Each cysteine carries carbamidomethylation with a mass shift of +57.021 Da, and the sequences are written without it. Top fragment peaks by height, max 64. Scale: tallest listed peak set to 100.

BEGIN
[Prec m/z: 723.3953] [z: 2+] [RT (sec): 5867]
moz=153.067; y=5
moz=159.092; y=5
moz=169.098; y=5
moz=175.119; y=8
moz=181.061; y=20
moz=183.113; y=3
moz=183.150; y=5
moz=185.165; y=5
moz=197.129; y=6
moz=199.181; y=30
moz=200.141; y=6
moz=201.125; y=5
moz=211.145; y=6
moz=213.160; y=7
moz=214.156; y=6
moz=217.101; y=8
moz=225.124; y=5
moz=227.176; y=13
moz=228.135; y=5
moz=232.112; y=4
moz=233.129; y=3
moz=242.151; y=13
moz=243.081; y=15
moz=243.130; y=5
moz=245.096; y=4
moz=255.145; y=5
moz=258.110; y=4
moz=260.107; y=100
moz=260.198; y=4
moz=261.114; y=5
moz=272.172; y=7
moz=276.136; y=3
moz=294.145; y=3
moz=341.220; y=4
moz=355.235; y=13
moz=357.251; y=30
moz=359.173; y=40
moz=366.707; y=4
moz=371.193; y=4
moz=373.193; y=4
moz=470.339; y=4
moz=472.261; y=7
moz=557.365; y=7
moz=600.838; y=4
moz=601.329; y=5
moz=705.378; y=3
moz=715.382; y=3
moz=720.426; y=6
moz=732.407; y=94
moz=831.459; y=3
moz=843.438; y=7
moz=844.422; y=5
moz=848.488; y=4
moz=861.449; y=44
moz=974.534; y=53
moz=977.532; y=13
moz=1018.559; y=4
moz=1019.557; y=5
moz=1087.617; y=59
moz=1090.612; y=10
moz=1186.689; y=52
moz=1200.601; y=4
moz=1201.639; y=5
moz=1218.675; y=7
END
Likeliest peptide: MQVLLEPYISPR
Est. probability: 99%
Modifications: none | Calculated mass: 1444.7748 Da | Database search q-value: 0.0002
Fragment matches: y(1) = 175.119, IS-H2O internal = 183.113, VL-CO internal = 185.165, LL-CO internal = 199.181, QV-CO internal = 200.141, IS internal = 201.125, VL internal = 213.160, LL internal = 227.176, QV internal = 228.135, a(2) = 232.112, b(2)-NH3 = 243.081, y(2)-NH3 = 255.145, b(2) = 260.107, y(2) = 272.172, QVL internal = 341.220, b(3) = 359.173, y(6)++ = 366.707, b(4) = 472.261, y(6)-NH3 = 715.382, y(6) = 732.407, y(7)-H2O = 843.438, y(7)-NH3 = 844.422, y(7) = 861.449, y(8) = 974.534, y(9) = 1087.617, y(10) = 1186.689

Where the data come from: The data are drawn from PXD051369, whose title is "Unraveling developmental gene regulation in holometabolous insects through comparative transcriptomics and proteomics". The biological material was derived from Bombyx mori. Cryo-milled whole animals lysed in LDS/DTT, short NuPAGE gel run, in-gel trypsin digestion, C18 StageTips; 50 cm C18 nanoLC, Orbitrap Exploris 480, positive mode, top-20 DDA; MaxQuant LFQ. The sample: material: whole animal; time: pupa, day 3 post-pupation; stage: pupa. Proteins were digested with trypsin. The mass spectrometer used was Orbitrap Exploris 480, with HCD as the fragmentation method.